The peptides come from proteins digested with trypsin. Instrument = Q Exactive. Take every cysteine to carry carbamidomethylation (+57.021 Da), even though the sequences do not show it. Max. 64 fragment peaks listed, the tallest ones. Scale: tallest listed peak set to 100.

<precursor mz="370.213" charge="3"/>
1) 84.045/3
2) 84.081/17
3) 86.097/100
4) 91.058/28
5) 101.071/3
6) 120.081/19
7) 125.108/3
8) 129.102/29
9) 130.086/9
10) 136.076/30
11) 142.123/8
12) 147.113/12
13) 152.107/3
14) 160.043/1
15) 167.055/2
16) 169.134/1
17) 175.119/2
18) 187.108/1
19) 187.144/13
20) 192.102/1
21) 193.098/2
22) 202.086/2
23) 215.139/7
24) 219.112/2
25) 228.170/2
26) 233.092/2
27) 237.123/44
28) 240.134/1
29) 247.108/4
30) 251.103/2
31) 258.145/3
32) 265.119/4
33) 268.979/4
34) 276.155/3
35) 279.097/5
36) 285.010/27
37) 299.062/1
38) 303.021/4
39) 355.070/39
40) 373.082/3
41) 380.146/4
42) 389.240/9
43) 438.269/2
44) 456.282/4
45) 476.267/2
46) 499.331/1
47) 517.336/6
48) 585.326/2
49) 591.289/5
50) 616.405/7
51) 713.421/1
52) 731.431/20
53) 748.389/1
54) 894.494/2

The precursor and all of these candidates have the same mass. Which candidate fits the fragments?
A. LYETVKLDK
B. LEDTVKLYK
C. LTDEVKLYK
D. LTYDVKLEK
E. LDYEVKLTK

It is D, LTYDVKLEK.

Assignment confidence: 99%
Labelled peaks:
84.045: imm(E-H2O)
84.081: imm(K-NH3)
86.097: imm(L/I)
129.102: y1-H2O
130.086: y1-NH3
136.076: imm(Y)
147.113: y1
187.144: a2
215.139: b2
228.170: VK internal
237.123: TY-CO internal
247.108: TY-H2O internal
251.103: YD-CO internal
258.145: y2-H2O
265.119: TY internal
276.155: y2
279.097: YD internal
380.146: TYD internal
389.240: y3
456.282: DVKL internal
517.336: y4
616.405: y5
713.421: y6-H2O
731.431: y6
894.494: y7